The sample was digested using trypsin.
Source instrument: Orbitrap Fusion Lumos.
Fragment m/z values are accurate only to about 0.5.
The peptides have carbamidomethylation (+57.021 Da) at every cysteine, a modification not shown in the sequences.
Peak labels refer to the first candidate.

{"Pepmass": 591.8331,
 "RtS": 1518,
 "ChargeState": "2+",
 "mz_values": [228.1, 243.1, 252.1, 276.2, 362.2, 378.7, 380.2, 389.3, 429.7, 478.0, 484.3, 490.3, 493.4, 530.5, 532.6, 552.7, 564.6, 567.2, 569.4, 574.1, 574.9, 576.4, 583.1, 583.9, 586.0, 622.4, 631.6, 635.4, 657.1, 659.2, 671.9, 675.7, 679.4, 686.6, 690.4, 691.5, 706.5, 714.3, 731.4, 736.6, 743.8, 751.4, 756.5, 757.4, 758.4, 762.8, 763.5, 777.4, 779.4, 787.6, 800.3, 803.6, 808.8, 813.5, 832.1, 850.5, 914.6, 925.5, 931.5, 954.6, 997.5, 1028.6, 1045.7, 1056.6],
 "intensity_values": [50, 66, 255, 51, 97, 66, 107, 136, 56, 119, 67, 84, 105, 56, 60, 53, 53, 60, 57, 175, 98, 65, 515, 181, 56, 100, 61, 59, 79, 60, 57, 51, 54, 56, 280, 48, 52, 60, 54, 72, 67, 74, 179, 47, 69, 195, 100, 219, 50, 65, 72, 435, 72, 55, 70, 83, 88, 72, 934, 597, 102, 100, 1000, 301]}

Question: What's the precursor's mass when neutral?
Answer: The neutral mass is 1181.652 Da, from (m/z − 1.00728) × 2.

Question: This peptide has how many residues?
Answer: 10 residues long.

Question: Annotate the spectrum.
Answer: 276.2 is y2+ +TR, 389.3 is y3+ +I, 490.3 is y4+ +T, 690.4 is y6+ +VT, 803.6 is y7+ +L, 931.5 is y8+ +Q, 1045.7 is y9+ +N, 252.1 is b2+ +HN, 380.2 is b3+ +Q, 493.4 is b4+ +L, 914.6 is y8-NH3+, 1028.6 is y9-NH3+, 362.2 is b3-H2O+, 777.4 is b7-NH3+, 583.1 is precursor-H2O++, 691.5 is y6+ isotope

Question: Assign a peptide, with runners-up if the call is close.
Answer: HNQLVTTITR (0.99)